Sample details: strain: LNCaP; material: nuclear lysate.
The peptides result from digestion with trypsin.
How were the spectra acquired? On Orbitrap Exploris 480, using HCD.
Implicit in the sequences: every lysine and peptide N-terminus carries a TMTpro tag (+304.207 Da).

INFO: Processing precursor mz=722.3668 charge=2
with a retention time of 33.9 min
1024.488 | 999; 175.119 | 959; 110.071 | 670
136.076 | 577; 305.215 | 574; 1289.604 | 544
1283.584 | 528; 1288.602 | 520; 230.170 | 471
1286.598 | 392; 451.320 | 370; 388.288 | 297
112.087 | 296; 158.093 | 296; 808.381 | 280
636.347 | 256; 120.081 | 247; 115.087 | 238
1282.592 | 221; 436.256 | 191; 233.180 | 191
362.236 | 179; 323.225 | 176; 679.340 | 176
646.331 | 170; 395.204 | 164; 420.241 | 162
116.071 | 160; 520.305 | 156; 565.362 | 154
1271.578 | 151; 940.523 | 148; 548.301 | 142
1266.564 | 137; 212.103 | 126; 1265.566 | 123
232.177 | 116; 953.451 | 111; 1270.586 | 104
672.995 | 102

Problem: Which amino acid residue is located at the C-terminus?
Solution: Arginine [R].

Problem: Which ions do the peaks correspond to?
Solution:
175.119,y1
395.204,y3
636.347,y5
953.451,y8
1024.488,y9
420.241,b1
548.301,b3
679.340,b4
808.381,b5
158.093,y1-NH3
520.305,a3
112.087,imm. R-NH3
136.076,imm. Y
305.215,intact tag

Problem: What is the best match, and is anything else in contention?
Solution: DAGMQ[Deamidated]LQGYR
ID confidence: 99%

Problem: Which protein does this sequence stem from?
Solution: Aspartate aminotransferase, mitochondrial (GOT2, P00505), residues 171 to 180.

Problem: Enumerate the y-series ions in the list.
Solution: y1, y3, y5, y8 and y9.